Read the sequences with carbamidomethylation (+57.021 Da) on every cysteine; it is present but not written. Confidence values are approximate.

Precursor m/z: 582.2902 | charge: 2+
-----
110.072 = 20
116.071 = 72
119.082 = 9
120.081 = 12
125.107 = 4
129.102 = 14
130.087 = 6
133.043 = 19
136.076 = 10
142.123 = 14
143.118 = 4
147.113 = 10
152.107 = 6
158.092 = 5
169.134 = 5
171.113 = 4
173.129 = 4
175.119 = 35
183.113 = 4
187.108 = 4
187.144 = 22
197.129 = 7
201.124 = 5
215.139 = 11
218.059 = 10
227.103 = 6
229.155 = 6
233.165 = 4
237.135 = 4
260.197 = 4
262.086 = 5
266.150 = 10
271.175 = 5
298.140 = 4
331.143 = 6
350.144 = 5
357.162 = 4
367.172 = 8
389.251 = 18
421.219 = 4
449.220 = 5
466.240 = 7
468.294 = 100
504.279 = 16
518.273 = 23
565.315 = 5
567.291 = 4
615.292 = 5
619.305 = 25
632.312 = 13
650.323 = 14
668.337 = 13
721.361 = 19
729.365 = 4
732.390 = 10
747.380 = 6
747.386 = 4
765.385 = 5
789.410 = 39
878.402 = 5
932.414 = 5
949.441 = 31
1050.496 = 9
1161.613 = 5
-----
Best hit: LTCGIDDTLR, secure
PTMs: only the fixed ones
Precursor error: +0.5 ppm
Matched intensity: 34%
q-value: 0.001
Precursor neutral mass: 1162.566 Da
Residues the ladder does not order: T8-L9
Peak annotations: [(175.119, "y1"), (389.251, "y3"), (504.279, "y4"), (619.305, "y5"), (732.390, "y6"), (789.410, "y7"), (949.441, "y8"), (1050.496, "y9"), (215.139, "b2"), (158.092, "y1-NH3"), (271.175, "y2-NH3"), (932.414, "y8-NH3"), (197.129, "b2-H2O"), (357.162, "b3-H2O"), (187.144, "a2"), (331.143, "internal CGI"), (133.043, "C(cam) immonium")]

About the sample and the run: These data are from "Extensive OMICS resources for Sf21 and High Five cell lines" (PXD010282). The study covers Spodoptera frugiperda and Trichoplusia ni. Sample conditions: strain: Sf21; material: cells; extract: tryptic peptides, high pH reversed-phase prefractionated; method: MaxQuant Andromeda peak list, HCD FTMS. The digest was prepared with trypsin. Multiply charged fragments may be listed at their singly charged m/z, since the data were charge-deconvoluted.